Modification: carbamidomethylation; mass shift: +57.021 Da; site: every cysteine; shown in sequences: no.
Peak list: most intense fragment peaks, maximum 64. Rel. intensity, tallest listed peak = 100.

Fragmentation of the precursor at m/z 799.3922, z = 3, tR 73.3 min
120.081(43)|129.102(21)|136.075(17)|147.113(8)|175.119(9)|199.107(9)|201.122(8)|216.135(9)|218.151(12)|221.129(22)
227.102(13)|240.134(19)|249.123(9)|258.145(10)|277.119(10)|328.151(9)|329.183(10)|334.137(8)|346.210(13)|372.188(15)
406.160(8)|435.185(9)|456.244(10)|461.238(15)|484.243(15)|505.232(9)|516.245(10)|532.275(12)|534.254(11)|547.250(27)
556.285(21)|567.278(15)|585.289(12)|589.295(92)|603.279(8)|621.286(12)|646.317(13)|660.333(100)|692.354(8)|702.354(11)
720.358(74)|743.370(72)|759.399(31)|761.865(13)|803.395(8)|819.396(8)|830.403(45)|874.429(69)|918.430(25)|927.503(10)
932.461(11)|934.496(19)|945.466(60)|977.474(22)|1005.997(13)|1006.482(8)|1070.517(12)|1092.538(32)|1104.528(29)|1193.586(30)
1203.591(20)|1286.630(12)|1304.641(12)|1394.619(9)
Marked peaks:
120.081	imm(F)
129.102	y1-H2O
147.113	y1
199.107	b2-NH3
201.122	y2-NH3
216.135	b2
218.151	y2
221.129	internal TF-CO
227.102	internal PE
240.134	internal TGV-H2O
249.123	internal TF
258.145	internal TGV
277.119	internal FQ[+0.9840]
328.151	internal PET
329.183	y3-NH3
346.210	y3
406.160	internal FQ[+0.9840]E
435.185	internal TFAD
461.238	y4
484.243	internal PETGV
505.232	internal FQ[+0.9840]EV
532.275	y5
534.254	internal KFQ[+0.9840]E
585.289	internal PETGVT
589.295	y6
603.279	b5-H2O
621.286	b5
660.333	y7
702.354	b6-H2O
720.358	b6
759.399	y8
819.396	b15²⁺
830.403	y17-NH3²⁺
874.429	y9
945.466	y10
1092.538	y11
1104.528	b10
1193.586	y12
1203.591	b11
1286.630	b12-H2O
1304.641	b12
Putative peptide: SKFQ[+0.9840]EVPETGVTFADVAGADQAK 95%
Mods: deamidation on Q4
Molecular formula: C105H162N26O38
Mass error: +0.2 ppm
Explained intensity: 72%
Bonds covered: 16 of 22
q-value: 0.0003
Protein match: AAA+ ATPase domain-containing protein (KIW84_050337, A0A9D5A987)
Neutral mass: 2395.155 Da
Stretches of unproven order: S1-K2, F3-E5, P7-G10

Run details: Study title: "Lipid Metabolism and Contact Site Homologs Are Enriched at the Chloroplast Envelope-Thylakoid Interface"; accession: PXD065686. The sample is from Lathyrus oleraceus. Sample details: material: chloroplast membrane fraction; extract: sucrose gradient membrane fraction, in-gel tryptic digest. Peptides were generated by digestion with trypsin. Which instrument? Orbitrap Eclipse.